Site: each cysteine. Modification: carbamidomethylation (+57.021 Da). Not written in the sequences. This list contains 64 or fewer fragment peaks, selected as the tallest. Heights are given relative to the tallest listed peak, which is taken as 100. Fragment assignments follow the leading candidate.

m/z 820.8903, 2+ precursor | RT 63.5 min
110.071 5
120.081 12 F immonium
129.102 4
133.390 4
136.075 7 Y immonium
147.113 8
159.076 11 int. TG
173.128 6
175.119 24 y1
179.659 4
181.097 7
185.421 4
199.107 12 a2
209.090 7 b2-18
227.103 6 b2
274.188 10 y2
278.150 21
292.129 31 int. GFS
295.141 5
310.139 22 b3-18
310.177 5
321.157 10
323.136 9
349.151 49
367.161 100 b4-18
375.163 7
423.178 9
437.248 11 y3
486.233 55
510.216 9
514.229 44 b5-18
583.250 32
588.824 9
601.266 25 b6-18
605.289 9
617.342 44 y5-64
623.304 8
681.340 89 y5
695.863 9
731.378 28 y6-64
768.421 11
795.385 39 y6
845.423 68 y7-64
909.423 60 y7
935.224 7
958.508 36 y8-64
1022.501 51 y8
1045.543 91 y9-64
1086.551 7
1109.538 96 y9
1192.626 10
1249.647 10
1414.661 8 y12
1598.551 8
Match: EPTGFSLNNPM[+15.9949]YVR
Match probability: 0.99
Modified residues: oxidation on M11 | Formula: C72H109N19O23S | Calculated mass: 1639.7664 Da | Precursor error: -0.2 ppm | Cleavages seen: 9 of 13 | Taxon: Homo sapiens | Observed mass: 1639.766 Da | Stretches of unproven order: E1-P2, T3-F5, P10-M11

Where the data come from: Species sampled: Homo sapiens. The protease used was trypsin. MS2 fragmentation method: HCD.